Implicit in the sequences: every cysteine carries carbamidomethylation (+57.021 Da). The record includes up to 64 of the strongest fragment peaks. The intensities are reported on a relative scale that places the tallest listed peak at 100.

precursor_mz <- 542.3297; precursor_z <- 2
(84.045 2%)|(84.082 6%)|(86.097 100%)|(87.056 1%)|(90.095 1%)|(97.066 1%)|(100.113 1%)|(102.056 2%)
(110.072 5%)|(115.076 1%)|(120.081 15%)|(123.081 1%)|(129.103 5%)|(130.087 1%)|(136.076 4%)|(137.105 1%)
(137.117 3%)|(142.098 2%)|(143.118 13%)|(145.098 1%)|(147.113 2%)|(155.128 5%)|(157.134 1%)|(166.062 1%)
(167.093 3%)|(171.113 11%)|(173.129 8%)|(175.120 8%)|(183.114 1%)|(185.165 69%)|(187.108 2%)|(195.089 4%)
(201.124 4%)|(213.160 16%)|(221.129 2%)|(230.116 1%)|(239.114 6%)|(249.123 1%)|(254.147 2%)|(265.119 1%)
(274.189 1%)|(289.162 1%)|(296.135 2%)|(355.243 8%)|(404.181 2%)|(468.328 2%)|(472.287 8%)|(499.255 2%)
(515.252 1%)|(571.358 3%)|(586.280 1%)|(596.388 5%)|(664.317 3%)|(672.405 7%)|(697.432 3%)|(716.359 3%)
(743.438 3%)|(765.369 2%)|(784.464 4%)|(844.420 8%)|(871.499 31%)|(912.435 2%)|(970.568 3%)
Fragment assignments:
155.128  y(1) +K[Label:13C(6)15N(2)]
355.243  y(3) +SL
468.328  y(4) +L
596.388  y(6) +GA
697.432  y(7) +T
784.464  y(8) +S
871.499  y(9) +S
970.568  y(10) +V
213.160  b(2) +IV
137.117  y(1)-H2O
185.165  a(2)
173.129  internal LS-CO
183.114  internal LS-H2O
187.108  internal VS
201.124  internal LS
230.116  internal TGA
86.097  L/I immonium
Interpretation: IVSSTGALSLK[Label:13C(6)15N(2)]
Conf.: confident
Also possible: none in contention
Mods: a heavy SILAC label on K11; Monoisotopic mass: 1082.6427 Da; Error: +2.0 ppm; Intensity explained: 63%; Cleavages seen: 8 of 10; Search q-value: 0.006; Protein's organism: Homo sapiens; Measured neutral mass: 1082.645 Da; Order taken from the database: G6-A7, S9-L10

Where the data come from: The peptides result from digestion with trypsin. Measured on Q Exactive Plus. Note that fragments of known charge are reported as if singly charged.